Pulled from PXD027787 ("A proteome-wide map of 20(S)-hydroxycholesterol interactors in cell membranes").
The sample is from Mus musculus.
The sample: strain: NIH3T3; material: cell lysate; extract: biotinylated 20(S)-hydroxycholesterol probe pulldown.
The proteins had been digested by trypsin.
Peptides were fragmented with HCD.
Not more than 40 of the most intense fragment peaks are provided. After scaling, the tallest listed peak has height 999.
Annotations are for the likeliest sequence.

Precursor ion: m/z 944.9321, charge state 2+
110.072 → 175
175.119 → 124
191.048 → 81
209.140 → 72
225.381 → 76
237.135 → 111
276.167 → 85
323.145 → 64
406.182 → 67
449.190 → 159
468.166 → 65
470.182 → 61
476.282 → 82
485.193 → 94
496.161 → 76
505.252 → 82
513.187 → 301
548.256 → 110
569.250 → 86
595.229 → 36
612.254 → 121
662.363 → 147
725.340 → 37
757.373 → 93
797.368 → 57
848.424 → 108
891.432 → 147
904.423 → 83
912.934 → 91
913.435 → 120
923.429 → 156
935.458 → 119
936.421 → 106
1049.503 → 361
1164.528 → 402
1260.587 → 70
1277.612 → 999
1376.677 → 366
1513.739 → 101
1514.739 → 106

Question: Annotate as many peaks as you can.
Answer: y1 +R 175.119, y2 +T 276.167, y4 +SL 476.282, y5 +W 662.363, y7 +GE 848.424, y8 +S 935.458, y9 +N 1049.503, y10 +D 1164.528, y11 +L 1277.612, y12 +V 1376.677, y13 +H 1513.739, y13++ 757.373, b1 +[Carbamyl]-M[Oxidation] 191.048, b4 +ANH 513.187, b5 +V 612.254, b6 +L 725.340, y11-NH3 1260.587, b4-CH4SO 449.190, b4-NH3 496.161, b5-CH4SO 548.256, b5-NH3 595.229, a4 485.193, precursor-CH4SO++ 912.934, precursor-NH3++ 936.421, int(HV-CO) 209.140, int(HV) 237.135, int(ANH) 323.145, imm H 110.072, precursor-CH4SO++ isotope 913.435, y13 isotope 1514.739

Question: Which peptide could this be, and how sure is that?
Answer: [Carbamyl]-M[Oxidation]ANHVLDNSGEWSLTR
Estimated probability: 0.90

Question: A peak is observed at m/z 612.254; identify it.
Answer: m/z 612.254 corresponds to b5, i.e. the first 5 residues (MANHV), charge 1+.

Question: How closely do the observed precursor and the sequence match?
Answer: Compared with the calculated m/z (944.9340), the error amounts to -2.0 ppm.